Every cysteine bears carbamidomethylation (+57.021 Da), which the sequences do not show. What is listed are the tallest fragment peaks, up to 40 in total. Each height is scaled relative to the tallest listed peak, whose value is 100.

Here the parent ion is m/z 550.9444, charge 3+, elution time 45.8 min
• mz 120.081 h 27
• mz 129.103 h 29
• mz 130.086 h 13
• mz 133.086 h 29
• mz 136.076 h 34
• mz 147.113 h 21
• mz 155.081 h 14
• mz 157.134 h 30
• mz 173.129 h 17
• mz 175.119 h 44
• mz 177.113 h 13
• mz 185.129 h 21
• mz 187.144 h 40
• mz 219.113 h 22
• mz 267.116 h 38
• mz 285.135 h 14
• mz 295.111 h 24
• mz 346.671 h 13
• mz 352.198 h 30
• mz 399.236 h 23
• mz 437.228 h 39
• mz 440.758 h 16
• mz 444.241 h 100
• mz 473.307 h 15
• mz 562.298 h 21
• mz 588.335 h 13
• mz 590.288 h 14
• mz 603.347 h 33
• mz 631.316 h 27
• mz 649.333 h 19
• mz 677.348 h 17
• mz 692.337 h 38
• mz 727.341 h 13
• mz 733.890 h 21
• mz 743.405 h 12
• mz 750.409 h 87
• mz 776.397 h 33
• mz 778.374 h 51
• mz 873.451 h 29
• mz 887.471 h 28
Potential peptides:
- RLEYSEPGMDVNIK (confidence 99%)
Chemical formula: C71H115N19O24S
Calculated mass: 1649.8083 Da
Precursor mass error: +1.9 ppm
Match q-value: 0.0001
Source protein: Uncharacterized protein (MXAN_2502, Q1D9F2)
Residues: 263-276
Precursor neutral mass: 1649.811 Da
Order not shown by the fragments: R1-E3, G8-M9, V11-I13
Annotation: {"y1-H2O": 129.103, "y1-NH3": 130.086, "immonium Y": 136.076, "y1": 147.113, "b3": 399.236, "y8^2+": 437.228, "y4": 473.307, "b4": 562.298, "y5": 588.335, "b5-H2O": 631.316, "b5": 649.333, "y7": 776.397, "b6": 778.374, "y8": 873.451}

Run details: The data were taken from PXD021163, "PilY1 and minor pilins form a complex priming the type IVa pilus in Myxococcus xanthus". The biological source of the sample is Myxococcus xanthus DK 1622. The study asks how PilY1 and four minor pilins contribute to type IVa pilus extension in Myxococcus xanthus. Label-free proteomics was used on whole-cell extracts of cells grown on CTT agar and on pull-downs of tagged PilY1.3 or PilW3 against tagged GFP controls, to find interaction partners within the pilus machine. Conditions of this sample: strain: DK1622 derivative. Protease for the digest: trypsin. The instrument in this experiment was Q Exactive.